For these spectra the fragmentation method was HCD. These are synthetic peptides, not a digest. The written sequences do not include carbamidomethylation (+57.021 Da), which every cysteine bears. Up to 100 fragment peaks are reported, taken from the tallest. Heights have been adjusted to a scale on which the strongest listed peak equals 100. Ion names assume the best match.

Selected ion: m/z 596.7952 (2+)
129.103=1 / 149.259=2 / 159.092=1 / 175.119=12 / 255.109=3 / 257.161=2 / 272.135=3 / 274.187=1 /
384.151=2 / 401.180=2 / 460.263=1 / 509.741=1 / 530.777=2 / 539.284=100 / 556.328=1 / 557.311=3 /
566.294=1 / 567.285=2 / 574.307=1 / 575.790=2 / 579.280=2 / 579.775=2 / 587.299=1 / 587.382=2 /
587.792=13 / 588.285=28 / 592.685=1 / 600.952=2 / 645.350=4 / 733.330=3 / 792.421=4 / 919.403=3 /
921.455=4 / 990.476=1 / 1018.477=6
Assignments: 159.092: imm. W; 175.119: y1; 255.109: b2-NH3; 257.161: y2-NH3; 272.135: b2; 274.187: y2; 384.151: b3-NH3; 401.180: b3; 460.263: y3; 509.741: b8++; 530.777: y8-NH3++; 539.284: y8++; 587.792: prec-H2O++; 588.285: prec-NH3++; 645.350: y5; 733.330: b6; 792.421: y6; 919.403: b7; 921.455: y7; 990.476: a8; 1018.477: b8
Best candidate: DREFGQWVR (almost certain, 99%)
Mods: none
Formula: C53H77N17O15
Precursor error: -2.2 ppm
Cleavages seen: 7 of 8
Observed mass: 1191.576 Da